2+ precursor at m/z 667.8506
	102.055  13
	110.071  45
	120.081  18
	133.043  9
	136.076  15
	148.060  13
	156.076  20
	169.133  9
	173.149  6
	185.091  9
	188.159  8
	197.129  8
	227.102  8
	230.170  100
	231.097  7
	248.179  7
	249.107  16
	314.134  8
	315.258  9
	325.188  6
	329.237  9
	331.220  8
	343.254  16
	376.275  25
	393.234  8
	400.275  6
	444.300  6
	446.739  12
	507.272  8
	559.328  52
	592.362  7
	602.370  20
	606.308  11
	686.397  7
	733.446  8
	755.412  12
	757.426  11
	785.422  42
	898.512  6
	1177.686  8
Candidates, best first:
- (+229.16)-TLDPELSTTE | confident, 99%
Mods: a TMT 6/10/11-plex tag on the N-terminus
Error: +3.8 ppm
Explained intensity: 45%
Bonds covered: 7 of 9
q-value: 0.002
Protein's organism: Equus caballus
Neutral mass: 1333.687 Da
Stretches of unproven order: P4-E5, S7-T8
Matched peaks: 102.055 imm(E); 148.060 y1; 230.170 cleaved tag; 231.097 y2-H2O; 249.107 y2; 331.220 b1; 444.300 b2; 559.328 b3; 757.426 a5; 785.422 b5; 898.512 b6

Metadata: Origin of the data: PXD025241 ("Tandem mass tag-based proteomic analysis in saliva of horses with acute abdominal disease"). The analysed material came from Equus caballus. Saliva collected by Salivette; acetone precipitation, DTT reduction, iodoacetamide alkylation, trypsin digestion, TMT 6-plex labelling with pooled internal standard; nano-LC (UltiMate 3000 RSLCnano) with Q Exactive Plus MS/MS. The protease used was trypsin. Measured on Q Exactive Plus.